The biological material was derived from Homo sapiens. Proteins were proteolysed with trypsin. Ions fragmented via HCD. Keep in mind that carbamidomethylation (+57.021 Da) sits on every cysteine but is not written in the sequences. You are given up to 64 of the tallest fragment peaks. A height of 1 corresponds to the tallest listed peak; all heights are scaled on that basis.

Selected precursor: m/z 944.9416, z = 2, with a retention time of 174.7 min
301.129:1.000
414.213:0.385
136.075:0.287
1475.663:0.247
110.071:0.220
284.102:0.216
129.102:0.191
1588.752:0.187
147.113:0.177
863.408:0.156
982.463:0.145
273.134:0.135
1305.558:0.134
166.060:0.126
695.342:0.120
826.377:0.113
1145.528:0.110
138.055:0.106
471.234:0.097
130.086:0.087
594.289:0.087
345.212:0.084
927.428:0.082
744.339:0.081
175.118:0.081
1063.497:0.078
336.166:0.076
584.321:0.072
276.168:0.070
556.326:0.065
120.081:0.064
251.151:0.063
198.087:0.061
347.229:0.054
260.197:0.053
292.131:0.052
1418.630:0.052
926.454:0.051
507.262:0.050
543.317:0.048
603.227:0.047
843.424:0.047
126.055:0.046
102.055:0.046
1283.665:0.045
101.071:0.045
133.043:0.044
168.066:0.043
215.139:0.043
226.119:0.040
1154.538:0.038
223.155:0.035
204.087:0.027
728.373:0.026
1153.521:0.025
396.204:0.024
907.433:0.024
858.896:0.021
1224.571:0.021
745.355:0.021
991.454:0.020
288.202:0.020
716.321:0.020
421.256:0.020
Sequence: YHLGLCYGVMTSCSLK
Est. probability: 0.99
PTMs: only the fixed ones | Monoisotopic mass: 1887.8681 Da | Intensity explained: 72% | Cleavages seen: 14 of 15 | Order taken from the database: G8-V9
Fragment annotation: {"y1": 147.113, "y2": 260.197, "y3": 347.229, "y4": 507.262, "y5": 594.289, "y6": 695.342, "y7": 826.377, "y9": 982.463, "y10": 1145.528, "y11": 1305.558, "y12": 1418.630, "y13": 1475.663, "y14": 1588.752, "y15++": 863.408, "b2": 301.129, "b3": 414.213, "b4": 471.234, "b5": 584.321, "b6": 744.339, "b9": 1063.497, "y1-H2O": 129.102, "y1-NH3": 130.086, "y8-H2O": 907.433, "b3-H2O": 396.204, "a2": 273.134, "a5": 556.326, "HL-CO internal": 223.155, "HL internal": 251.151, "HLGL internal": 421.256, "imm. H": 110.071, "imm. C(cam)": 133.043, "imm. Y": 136.075}